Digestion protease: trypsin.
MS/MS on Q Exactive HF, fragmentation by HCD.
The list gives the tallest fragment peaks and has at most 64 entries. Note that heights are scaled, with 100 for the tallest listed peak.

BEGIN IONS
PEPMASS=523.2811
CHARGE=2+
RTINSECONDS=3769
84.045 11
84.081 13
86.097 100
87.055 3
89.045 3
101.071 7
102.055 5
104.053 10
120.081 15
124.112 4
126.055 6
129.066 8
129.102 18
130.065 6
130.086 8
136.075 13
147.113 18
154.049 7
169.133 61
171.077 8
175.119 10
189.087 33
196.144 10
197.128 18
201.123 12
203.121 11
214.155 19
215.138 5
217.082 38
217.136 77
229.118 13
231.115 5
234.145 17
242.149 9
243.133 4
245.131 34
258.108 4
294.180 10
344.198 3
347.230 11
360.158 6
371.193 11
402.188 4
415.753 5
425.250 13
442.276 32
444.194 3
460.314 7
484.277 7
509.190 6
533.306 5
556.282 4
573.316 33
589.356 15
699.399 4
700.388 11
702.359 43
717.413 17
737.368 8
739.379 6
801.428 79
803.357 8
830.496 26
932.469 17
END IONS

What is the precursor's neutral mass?
Evaluating 2 × (m/z − 1.00728) gives 1044.548 Da.

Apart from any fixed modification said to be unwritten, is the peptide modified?
No reportable modification.

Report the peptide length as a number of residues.
It has 9 residues.

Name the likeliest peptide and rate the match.
IMVEMPGIR
ID confidence: 0.99

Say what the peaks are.
- y1, 175.119
- y4, 442.276
- y5, 573.316
- y6, 702.359
- y7, 801.428
- y8, 932.469
- b2, 245.131
- b3, 344.198
- y4-NH3, 425.250
- a2, 217.136
- int. VE-CO, 201.123
- int. MV-CO, 203.121
- int. VE, 229.118
- int. MV, 231.115
- int. MVE, 360.158
- imm E-H2O, 84.045
- imm L/I, 86.097
- imm E, 102.055
- imm M, 104.053

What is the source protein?
Multifunctional fusion protein (secD, D8DT26), residues 201 to 209.

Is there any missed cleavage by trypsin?
Zero missed sites.

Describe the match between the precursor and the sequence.
The calculated m/z is 523.2803, so the error is +1.6 ppm.